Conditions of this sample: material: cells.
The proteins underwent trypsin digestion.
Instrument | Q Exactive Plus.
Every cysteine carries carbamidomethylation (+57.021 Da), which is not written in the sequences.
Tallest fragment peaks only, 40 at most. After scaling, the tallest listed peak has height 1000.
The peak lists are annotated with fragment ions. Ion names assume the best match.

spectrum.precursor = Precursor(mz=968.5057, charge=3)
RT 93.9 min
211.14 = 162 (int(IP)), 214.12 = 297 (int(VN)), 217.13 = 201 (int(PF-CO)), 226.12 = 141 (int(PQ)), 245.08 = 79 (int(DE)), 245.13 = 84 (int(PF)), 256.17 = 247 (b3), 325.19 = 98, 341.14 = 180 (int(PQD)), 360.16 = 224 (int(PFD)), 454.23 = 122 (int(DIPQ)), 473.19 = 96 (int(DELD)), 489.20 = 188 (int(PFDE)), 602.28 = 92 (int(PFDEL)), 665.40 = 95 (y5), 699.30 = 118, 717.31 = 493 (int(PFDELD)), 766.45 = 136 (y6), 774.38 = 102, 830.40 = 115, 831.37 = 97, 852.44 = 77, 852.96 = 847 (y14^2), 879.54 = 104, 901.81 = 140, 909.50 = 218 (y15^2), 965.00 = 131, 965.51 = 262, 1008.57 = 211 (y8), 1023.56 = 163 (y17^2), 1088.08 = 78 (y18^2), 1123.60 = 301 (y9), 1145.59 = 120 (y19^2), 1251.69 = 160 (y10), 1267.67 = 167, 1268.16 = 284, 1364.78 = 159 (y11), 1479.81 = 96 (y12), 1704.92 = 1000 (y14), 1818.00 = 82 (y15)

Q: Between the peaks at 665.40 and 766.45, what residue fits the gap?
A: Gap of 101.05 observed, consistent with residue mass 101.05 for threonine (T).

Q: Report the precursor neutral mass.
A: 2902.495 Da [(m/z − 1.00728) × 3].

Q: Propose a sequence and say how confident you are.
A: GVVNPFDELDIPQDLKDELTTYILR
Reliability: almost certain, 99%
Alternatives: none found

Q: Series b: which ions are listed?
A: b3.

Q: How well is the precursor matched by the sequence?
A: Calc. m/z 968.5061, error -0.4 ppm.